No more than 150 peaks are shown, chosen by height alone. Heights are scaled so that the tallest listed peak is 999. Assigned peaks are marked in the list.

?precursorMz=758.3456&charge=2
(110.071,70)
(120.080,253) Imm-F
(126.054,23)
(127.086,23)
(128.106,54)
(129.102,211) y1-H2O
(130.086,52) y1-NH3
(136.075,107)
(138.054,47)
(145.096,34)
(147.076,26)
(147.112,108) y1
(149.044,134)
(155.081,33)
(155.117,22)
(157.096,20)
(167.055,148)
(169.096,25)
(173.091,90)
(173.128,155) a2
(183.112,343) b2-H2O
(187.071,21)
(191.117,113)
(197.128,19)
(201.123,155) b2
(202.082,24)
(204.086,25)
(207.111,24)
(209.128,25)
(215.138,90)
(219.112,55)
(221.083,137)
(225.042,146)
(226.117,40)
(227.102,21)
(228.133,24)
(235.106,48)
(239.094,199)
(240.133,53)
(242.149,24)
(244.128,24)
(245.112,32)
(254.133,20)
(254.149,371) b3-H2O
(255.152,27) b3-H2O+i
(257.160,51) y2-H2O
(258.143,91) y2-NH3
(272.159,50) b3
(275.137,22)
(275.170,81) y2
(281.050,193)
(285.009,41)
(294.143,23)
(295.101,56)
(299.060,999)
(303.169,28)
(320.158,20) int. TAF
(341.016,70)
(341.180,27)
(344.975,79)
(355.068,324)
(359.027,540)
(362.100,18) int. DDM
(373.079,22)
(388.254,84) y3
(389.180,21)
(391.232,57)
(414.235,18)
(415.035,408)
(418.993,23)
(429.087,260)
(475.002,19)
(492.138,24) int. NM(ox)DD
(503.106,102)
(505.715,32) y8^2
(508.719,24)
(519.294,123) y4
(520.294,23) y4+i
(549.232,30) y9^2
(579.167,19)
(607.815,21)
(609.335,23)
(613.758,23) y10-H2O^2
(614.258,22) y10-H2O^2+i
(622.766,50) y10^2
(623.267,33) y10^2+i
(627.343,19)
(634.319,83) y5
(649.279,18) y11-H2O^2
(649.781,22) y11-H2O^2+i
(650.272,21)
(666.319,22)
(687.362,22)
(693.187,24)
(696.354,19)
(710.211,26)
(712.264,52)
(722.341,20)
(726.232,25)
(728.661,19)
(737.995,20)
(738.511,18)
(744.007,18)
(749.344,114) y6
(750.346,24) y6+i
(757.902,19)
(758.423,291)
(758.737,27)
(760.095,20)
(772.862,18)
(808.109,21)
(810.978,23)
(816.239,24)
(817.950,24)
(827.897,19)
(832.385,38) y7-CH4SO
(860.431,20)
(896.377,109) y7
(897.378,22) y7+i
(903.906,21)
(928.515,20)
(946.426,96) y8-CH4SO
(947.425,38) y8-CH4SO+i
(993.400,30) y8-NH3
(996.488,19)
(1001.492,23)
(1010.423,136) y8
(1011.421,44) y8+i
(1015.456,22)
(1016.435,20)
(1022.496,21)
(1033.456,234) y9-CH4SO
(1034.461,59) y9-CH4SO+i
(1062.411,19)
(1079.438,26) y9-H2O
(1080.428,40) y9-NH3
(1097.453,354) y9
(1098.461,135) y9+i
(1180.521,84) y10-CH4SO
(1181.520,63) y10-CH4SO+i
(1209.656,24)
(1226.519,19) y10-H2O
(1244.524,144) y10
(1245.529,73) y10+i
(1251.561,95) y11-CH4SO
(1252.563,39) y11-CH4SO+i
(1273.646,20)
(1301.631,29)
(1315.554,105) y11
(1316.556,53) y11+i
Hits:
1. VTAFSNM(ox)DDMLQK	99%
Molecular formula: C63H102N16O23S2
Theoretical neutral mass: 1514.6745 Da
Backbone bonds with an ion: 11 of 12
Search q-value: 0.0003
From protein: Collagen alpha-1(XV) chain (COL15A1, P39059)
Precursor neutral mass: 1514.677 Da

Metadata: The sample was obtained from Homo sapiens. HLA class I (W6/32) and class II (Tü39, L243) peptide complexes immunoaffinity purified from tissue; peptides analysed by reversed-phase nanoLC-MS/MS on LTQ Orbitrap, five technical replicates per sample; Proteome Discoverer search, unspecific cleavage, 5% FDR. Protease: none. Tandem mass spectra were obtained on LTQ Orbitrap by means of HCD fragmentation.